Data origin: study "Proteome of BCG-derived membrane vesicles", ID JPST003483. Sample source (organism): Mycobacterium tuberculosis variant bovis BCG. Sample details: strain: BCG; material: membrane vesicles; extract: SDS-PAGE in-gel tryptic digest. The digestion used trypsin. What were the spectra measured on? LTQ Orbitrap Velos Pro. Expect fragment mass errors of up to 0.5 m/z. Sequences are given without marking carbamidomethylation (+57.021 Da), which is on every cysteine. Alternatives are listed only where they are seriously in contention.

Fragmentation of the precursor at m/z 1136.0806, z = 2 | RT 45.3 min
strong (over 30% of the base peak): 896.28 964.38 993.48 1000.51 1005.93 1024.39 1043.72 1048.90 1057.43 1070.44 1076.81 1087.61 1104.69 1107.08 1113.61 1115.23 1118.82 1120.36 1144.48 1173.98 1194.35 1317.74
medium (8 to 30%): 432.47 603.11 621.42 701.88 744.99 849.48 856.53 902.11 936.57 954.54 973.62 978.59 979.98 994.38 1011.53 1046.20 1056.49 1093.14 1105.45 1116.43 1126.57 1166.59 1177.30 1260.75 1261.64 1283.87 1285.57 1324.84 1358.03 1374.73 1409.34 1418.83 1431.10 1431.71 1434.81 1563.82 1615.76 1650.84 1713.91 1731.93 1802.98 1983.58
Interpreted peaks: 621.42 y(5)+ | 1000.51 y(8)+ +YDT | 1113.61 y(9)+ +L | 1260.75 y(10)+ +F | 1317.74 y(11)+ +G | 1615.76 y(14)+ +NAL | 954.54 b(9)+ | 1011.53 b(10)+ +G | 1434.81 b(13)+ +FLY | 1650.84 b(15)+ +DT | 1713.91 y(15)-NH3+ | 936.57 b(9)-H2O+ | 993.48 b(10)-H2O+ | 1802.98 b(17)-H2O+ | 994.38 b(10)-H2O+ isotope | 1261.64 y(10)+ isotope
Hits: {"QVELADNALGFLYDTGLYLR": "90%"}
PTMs: none
Elemental formula: C104H159N25O32
Calculated monoisotopic mass: 2270.1583 Da
Precursor error: -5.1 ppm
Explained intensity: 19%
Bond coverage: 7 of 19
Protein match: ESX-3 secretion system protein EccA3 (eccA3, P9WPI3)
Residues: 112-131
Species: Mycobacterium tuberculosis
Measured neutral mass: 2270.147 Da